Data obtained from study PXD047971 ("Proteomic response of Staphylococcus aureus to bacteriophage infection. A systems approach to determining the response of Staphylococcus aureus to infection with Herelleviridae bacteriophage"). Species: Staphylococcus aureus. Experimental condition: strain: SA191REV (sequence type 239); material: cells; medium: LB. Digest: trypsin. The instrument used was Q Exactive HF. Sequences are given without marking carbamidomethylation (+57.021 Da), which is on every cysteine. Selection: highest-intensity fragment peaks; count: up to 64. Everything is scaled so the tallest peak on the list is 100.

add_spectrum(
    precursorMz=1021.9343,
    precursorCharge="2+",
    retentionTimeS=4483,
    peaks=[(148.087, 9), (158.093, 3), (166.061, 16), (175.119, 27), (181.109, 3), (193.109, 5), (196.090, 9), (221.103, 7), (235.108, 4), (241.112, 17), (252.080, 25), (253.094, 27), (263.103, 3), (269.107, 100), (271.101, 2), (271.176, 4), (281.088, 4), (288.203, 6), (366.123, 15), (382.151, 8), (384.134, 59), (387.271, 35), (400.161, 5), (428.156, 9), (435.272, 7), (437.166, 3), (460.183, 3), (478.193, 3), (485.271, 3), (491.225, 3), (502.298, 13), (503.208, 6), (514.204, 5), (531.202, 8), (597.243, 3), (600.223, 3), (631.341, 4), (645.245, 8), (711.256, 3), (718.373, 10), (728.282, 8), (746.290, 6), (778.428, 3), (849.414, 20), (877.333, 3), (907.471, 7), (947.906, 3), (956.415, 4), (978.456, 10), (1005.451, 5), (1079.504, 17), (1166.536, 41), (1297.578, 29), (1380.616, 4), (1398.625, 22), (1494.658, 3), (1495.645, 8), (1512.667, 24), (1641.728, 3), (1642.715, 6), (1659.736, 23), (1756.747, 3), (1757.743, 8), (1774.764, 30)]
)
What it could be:
1. MHDFNTMSTEMSEDVIR [almost certain, 99%]
PTMs: none; Precursor error: -0.1 ppm; Matched intensity: 82%; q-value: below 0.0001; Source protein: Formate acetyltransferase (pflB, Q99WZ7); Protein positions: 198-214; Taxon: Staphylococcus aureus; Precursor neutral mass: 2041.854 Da
Peak assignments: 158.093 = y1-NH3 | 175.119 = y1 | 235.108 = int. DF-CO | 241.112 = a2 | 253.094 = int. HD | 263.103 = int. DF | 269.107 = b2 | 271.176 = y2-NH3 | 288.203 = y2 | 366.123 = b3-H2O | 384.134 = b3 | 387.271 = y3 | 400.161 = int. HDF | 478.193 = int. DFNT | 485.271 = y4-NH3 | 502.298 = y4 | 503.208 = a4 | 514.204 = int. HDFN | 531.202 = b4 | 631.341 = y5 | 645.245 = b5 | 718.373 = y6 | 728.282 = b6-H2O | 746.290 = b6 | 849.414 = y7 | 877.333 = b7 | 947.906 = y16-NH3^2+ | 956.415 = y16^2+ | 978.456 = y8 | 1079.504 = y9 | 1166.536 = y10 | 1297.578 = y11 | 1380.616 = y12-H2O | 1398.625 = y12 | 1494.658 = y13-H2O | 1495.645 = y13-NH3 | 1512.667 = y13 | 1641.728 = y14-H2O | 1642.715 = y14-NH3 | 1659.736 = y14 | 1756.747 = y15-H2O | 1757.743 = y15-NH3 | 1774.764 = y15